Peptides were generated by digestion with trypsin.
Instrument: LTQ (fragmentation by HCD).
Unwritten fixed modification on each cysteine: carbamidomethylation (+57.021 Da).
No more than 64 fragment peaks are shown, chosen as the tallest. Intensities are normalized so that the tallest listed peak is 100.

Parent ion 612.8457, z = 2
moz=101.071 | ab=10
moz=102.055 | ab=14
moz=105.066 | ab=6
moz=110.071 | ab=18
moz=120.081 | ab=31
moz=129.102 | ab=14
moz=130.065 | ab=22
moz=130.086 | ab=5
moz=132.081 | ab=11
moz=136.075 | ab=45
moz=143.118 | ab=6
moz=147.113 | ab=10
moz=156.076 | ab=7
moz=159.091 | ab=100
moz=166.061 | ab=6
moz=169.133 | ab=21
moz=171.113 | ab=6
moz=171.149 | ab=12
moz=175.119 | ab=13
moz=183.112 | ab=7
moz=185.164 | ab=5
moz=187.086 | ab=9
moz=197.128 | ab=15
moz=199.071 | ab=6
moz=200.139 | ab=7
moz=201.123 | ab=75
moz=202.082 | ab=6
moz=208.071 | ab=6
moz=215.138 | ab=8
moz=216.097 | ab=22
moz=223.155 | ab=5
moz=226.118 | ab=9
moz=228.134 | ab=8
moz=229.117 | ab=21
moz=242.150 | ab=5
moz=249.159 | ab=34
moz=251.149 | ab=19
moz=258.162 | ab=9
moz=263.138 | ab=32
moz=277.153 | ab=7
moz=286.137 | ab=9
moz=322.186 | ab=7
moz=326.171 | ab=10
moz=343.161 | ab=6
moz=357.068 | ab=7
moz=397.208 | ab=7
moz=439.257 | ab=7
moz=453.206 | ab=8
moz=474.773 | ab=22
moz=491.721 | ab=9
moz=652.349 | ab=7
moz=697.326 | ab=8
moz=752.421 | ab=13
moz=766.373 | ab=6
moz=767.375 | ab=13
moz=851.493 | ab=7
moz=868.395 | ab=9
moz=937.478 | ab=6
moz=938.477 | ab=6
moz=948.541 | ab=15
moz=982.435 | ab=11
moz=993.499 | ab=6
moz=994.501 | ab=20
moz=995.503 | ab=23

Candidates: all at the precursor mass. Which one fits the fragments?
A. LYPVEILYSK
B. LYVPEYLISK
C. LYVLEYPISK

A, sequence LYPVEILYSK. b and y ions that find a matching peak: 7 for A, 5 for B and 4 for C.

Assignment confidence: 0.99
Labelled peaks: 147.113 is y1; 397.208 is y3; 752.421 is y6; 851.493 is y7; 948.541 is y8; 474.773 is y8^2+; 277.153 is b2; 129.102 is y1-18; 130.086 is y1-17; 249.159 is a2; 102.055 is imm(E); 136.075 is imm(Y)
Probable second peptide in the scan: DLGGLDDTIFR (2+, m/z 611.31): 175.119 is y1; 229.117 is b2; 286.137 is b3; 322.186 is y2; 343.161 is b4; 766.373 is y6; 993.499 is y9